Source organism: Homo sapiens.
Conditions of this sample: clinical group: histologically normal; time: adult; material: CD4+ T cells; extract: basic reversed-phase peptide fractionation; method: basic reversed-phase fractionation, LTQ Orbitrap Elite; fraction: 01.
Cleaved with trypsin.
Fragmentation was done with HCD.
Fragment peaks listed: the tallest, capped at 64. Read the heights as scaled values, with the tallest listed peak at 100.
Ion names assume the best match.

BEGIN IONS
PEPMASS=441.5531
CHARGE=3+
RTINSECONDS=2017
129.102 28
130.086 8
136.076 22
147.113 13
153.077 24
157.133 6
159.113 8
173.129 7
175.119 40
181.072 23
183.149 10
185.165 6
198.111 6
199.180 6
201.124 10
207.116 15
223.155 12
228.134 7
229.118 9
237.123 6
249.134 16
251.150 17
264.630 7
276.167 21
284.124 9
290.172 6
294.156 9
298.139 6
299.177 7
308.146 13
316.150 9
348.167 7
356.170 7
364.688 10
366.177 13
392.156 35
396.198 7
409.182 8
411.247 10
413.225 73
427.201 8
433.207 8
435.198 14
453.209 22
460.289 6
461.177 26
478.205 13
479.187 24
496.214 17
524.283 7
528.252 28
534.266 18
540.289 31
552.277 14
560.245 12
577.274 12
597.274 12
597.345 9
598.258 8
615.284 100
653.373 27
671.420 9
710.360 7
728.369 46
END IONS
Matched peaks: 153.077 a(1); 173.129 internal LS-CO; 175.119 y(1); 181.072 b(1); 198.111 y(3)-H2O 2+; 201.124 internal LS; 207.116 y(3) 2+; 229.118 internal LD; 264.630 y(4) 2+; 276.167 y(2); 294.156 b(2); 298.139 internal LDS-H2O; 308.146 y(5) 2+; 316.150 internal LDS; 364.688 y(6) 2+; 396.198 y(3)-NH3; 409.182 b(3); 413.225 y(3); 453.209 internal LSDH; 478.205 b(4)-H2O; 496.214 b(4); 528.252 y(4); 577.274 b(5)-H2O; 597.274 y(5)-H2O; 598.258 y(5)-NH3; 615.284 y(5); 710.360 y(6)-H2O; 728.369 y(6)
Suggested sequence: (+43.01)-HLDSVLSDHTR - 99%
Modifications: carbamylation on the N-terminus; Chemical formula: C54H87N19O20; Matched intensity: 54%; Protein's organism: Homo sapiens; Observed mass: 1321.637 Da; Residues the ladder does not order: none